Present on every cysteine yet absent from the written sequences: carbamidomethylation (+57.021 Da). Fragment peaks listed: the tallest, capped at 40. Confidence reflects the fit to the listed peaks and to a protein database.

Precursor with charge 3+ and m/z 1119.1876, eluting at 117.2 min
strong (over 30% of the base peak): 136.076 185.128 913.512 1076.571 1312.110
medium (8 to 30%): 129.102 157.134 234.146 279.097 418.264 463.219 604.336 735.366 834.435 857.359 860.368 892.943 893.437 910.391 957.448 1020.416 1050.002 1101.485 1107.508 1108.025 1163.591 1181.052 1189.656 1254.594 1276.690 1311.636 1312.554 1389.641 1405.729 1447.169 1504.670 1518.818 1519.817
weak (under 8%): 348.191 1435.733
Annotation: y2 +SK (234.15); y4 +AL (418.26); y6 +GE (604.34); y7 +M (735.37); y8 +V (834.44); y10 +EI (1076.57); y11 +S (1163.59); y14 +SGK (1435.73); y17++ +GYE (892.94); y18++ +E (957.45); y20++ +NA (1050.00); y21++ +D (1107.51); y22++ +F (1181.05); y23++ +F (1254.59); y26++ +GVN (1389.64); y27++ +N(deam) (1447.17); y28++ +D (1504.67); b2 +LA (185.13); b3 +Y (348.19); b4 +D (463.22); y1-H2O (129.10); a2 (157.13); internal YD (279.10); imm(Y) (136.08); y17++ isotope (893.44)
Best candidate: LAYDN(deam)GVNFFDNAEGYESGKSEIVMGEALSK
Certainty: about even, 55%
Lower-ranked matches: LAYDNGVN(deam)FFDNAEGYESGKSEIVMGEALSK [less likely, 25%]; LAYDNGVNFFDNAEGYESGKSEIVMGEALSK via the M+1 peak [less likely, 15%]
Measured neutral mass: 3354.541 Da

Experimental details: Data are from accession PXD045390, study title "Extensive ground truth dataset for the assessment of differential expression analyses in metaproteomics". The digesting enzyme was trypsin. Fragmentation was carried out by HCD, with Orbitrap Exploris 480 as the instrument.